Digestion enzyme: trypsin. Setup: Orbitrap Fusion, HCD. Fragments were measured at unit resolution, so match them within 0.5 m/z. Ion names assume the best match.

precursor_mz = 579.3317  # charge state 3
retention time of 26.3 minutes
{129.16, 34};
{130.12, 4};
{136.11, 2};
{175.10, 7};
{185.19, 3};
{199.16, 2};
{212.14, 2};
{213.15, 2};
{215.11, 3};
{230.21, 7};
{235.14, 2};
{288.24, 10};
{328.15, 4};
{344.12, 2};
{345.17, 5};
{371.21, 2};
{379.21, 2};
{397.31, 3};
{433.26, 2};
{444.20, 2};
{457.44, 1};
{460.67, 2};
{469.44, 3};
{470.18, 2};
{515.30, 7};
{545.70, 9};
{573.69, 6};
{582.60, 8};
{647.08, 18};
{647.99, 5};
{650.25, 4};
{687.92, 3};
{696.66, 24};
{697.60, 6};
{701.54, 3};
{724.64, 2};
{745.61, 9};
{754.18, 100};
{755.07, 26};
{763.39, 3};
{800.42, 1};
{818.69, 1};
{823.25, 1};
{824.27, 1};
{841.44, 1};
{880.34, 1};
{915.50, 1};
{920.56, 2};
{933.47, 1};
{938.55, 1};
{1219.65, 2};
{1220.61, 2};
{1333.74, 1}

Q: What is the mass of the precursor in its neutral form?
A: Subtract 1.00728 from the m/z and multiply the result by 3: 1734.973 Da.

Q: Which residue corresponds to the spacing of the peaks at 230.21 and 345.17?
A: gap=114.96; residue=aspartate (D); residue mass=115.03

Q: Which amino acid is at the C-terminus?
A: Arginine, R.

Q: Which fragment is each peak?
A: y1 175.10 | y2 288.24 | y7++ 469.44 | y9++ 582.60 | y10++ 647.08 | y11++ 696.66 | y12++ 754.18 | y13+++ 545.70 | b2 230.21 | b3 345.17 | b4 444.20 | y12-NH3++ 745.61 | b2-H2O 212.14 | b3-NH3 328.15

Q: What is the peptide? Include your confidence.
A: TKDVEILHLRNELR
Reliability: almost certain, 99%
Also possible: none close

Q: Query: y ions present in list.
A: y1, y2, y7, y9, y10, y11, y12 and y13.

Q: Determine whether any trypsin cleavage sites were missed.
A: Missed after K2 and R10; count 2.